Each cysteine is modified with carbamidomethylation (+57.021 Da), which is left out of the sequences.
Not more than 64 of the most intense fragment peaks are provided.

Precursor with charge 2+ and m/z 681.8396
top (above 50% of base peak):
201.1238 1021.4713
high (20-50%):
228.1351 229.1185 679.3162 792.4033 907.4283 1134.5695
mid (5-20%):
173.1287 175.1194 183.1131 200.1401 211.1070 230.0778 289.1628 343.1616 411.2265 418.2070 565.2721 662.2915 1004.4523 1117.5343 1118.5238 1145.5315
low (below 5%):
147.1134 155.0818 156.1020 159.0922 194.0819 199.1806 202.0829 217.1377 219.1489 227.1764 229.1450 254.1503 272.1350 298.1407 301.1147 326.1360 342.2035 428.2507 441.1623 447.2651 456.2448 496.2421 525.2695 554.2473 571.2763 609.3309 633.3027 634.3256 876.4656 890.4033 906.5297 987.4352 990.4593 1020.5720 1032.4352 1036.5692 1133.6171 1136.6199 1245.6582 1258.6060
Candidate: DILNDINFENR
ID confidence: 99%
Elemental formula: C58H91N17O21
Matched intensity: 81%
Bonds covered: 9 of 10
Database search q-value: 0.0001
Labelled peaks:
m/z 201.1238: a2
m/z 1021.4713: y8
m/z 229.1185: b2
m/z 679.3162: y5
m/z 792.4033: y6
m/z 907.4283: y7
m/z 1134.5695: y9
m/z 228.1351: LN internal
m/z 343.1616: LND internal
m/z 565.2721: y4
m/z 289.1628: y2
m/z 1004.4523: y8-17
m/z 175.1194: y1
m/z 1117.5343: y9-17
m/z 230.0778: ND internal
m/z 418.2070: y3
m/z 211.1070: b2-18
m/z 200.1401: LN-28 internal
m/z 662.2915: y5-17
m/z 342.2035: b3
m/z 571.2763: b5
m/z 199.1806: IL-28 internal
m/z 202.0829: ND-28 internal
m/z 428.2507: a4
m/z 554.2473: b5-17
m/z 890.4033: y7-17
m/z 272.1350: y2-17
m/z 456.2448: b4
m/z 227.1764: IL internal

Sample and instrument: Sample conditions: organism: Plasmodium falciparum; strain: NF54; extract: streptavidin pull-down of biotinylated proteins; method: nanoLC-MS/MS Orbitrap Exploris 480 DDA positive mode. Enzymatic digestion was performed using trypsin. Fragmentation type: HCD.